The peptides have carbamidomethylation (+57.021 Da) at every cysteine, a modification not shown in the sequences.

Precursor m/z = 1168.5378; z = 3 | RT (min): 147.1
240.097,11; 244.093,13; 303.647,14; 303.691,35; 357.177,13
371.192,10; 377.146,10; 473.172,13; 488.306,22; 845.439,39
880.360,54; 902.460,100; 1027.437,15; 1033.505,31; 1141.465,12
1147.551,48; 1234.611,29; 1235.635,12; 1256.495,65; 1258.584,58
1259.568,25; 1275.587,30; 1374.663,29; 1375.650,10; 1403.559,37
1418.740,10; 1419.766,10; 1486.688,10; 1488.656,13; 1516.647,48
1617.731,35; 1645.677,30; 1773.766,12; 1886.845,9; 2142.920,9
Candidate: MRENSFDFNDFIEQLDQVQNMGPMEDILK
Estimated confidence: 0.99
Molecular formula: C151H231N39O51S3
Monoisotopic mass: 3502.5843 Da
Error: +2.1 ppm
Matched intensity: 80%
Bond coverage: 16 of 28
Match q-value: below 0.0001
Protein: Signal recognition particle protein (ffh, A0AAX1K436)
Protein positions: 324-352
Organism: Streptococcus mutans
Observed mass: 3502.592 Da
Matched peaks:
internal EN 244.093
internal QLD 357.177
internal IEQ 371.192
internal DFN 377.146
y4 488.306
y7 845.439
b7 880.360
y8 902.460
b8 1027.437
y9 1033.505
b9 1141.465
y10 1147.551
b10 1256.495
y11-NH3 1258.584
y11 1275.587
y12 1374.663
b11 1403.559
a12 1488.656
b12 1516.647
y14 1617.731
b13 1645.677
b14 1773.766
b15 1886.845

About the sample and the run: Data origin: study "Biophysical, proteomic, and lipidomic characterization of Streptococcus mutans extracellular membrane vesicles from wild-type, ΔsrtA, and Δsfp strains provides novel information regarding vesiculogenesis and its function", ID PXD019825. Sample species: Streptococcus mutans serotype C. Experimental condition: material: cytoplasmic membrane; medium: Terleckyj defined medium; genotype: wild type. Proteins were cut into peptides with trypsin. Mass spectrometer used: Q Exactive HF.